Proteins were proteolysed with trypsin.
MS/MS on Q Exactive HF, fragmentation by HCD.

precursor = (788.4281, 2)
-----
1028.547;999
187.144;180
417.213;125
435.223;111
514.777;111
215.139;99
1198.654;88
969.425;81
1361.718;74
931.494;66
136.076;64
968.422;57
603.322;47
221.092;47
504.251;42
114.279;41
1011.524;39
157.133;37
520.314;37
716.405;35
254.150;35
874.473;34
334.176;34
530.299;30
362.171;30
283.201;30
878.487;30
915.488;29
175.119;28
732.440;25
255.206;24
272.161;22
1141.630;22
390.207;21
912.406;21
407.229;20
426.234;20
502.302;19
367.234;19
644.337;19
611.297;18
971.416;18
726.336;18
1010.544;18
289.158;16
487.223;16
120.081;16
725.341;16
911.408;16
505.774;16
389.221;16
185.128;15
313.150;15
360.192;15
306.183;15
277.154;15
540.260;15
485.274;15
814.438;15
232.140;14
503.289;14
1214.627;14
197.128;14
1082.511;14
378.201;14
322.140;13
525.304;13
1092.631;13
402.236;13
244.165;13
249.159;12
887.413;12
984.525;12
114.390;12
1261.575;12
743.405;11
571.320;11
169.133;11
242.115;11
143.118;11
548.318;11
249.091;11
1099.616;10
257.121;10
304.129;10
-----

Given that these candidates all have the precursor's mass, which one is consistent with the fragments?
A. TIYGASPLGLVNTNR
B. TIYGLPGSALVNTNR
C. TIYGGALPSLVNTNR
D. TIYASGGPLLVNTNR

Result: B, TIYGLPGSALVNTNR.

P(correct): 0.99
Peak labels: immonium Y at 136.076 | y1+ at 175.119 | a2+ at 187.144 | b2-H2O+ at 197.128 | b2+ at 215.139 | int(YG) at 221.092 | int(PGS) at 242.115 | int(IY-CO) at 249.159 | int(SAL-H2O) at 254.150 | int(SAL) at 272.161 | int(IY) at 277.154 | y2+ at 289.158 | int(PGSA) at 313.150 | int(IYG) at 334.176 | b3-H2O+ at 360.192 | b3+ at 378.201 | y3+ at 390.207 | a4+ at 407.229 | b4-H2O+ at 417.213 | int(PGSAL) at 426.234 | b4+ at 435.223 | y4-NH3+ at 487.223 | y4+ at 504.251 | y10-H2O++ at 505.774 | y10++ at 514.777 | int(PGSALV) at 525.304 | b5-H2O+ at 530.299 | y11++ at 571.320 | y5+ at 603.322 | y6+ at 716.405 | y8+ at 874.473 | y9+ at 931.494 | y10-H2O+ at 1010.544 | y10-NH3+ at 1011.524 | y10+ at 1028.547 | y11+ at 1141.630 | y12+ at 1198.654 | y13+ at 1361.718
Apparently also in the isolation window: ALDTYNHAFGSTIGGENASFMR, 3+, precursor 787.03. Ions: b2+ at 185.128 | y4+ at 540.260 | y5+ at 611.297 | y6+ at 725.341 | y8+ at 911.408 | y9+ at 968.422